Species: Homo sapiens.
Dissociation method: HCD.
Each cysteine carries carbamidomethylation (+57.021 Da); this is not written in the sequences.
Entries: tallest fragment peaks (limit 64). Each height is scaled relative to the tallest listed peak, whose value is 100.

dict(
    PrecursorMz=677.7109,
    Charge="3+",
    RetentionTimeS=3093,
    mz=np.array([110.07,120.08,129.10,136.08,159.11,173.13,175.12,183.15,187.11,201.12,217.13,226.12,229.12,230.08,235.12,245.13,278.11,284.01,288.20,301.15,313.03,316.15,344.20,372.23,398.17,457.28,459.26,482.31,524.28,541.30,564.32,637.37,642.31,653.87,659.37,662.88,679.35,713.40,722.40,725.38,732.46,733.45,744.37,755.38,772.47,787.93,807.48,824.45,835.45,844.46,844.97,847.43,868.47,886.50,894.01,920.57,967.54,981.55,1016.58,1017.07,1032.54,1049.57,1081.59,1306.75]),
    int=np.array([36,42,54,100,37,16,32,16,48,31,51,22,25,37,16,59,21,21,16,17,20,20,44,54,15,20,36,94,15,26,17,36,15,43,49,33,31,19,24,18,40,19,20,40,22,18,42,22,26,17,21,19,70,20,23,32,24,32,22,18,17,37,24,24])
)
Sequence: PFVLMHPKPHDHIPLPR
Posterior probability: 0.99
Modifications: none | Formula: C96H147N27O20S | Theoretical neutral mass: 2030.1036 Da | Mass error: +3.6 ppm | Explained intensity: 37% | From protein: Beta-arrestin-2 (ARRB2, P32121) | Protein's organism: Homo sapiens | Order taken from the database: P7-K8, P9-D11, H12-I13, P14-P16
Fragment assignments:
mz,ion
175.12,y1
482.31,y4
732.46,y6
1081.59,y9
541.30,y9^2
1306.75,y11
653.87,y11^2
722.40,y12^2
787.93,y13^2
844.46,y14^2
894.01,y15^2
967.54,y16^2
245.13,b2
344.20,b3
457.28,b4
725.38,b6
713.40,y12-H2O^2
835.45,y14-H2O^2
217.13,a2
110.07,imm. H
120.08,imm. F
844.97,y14^2 iso1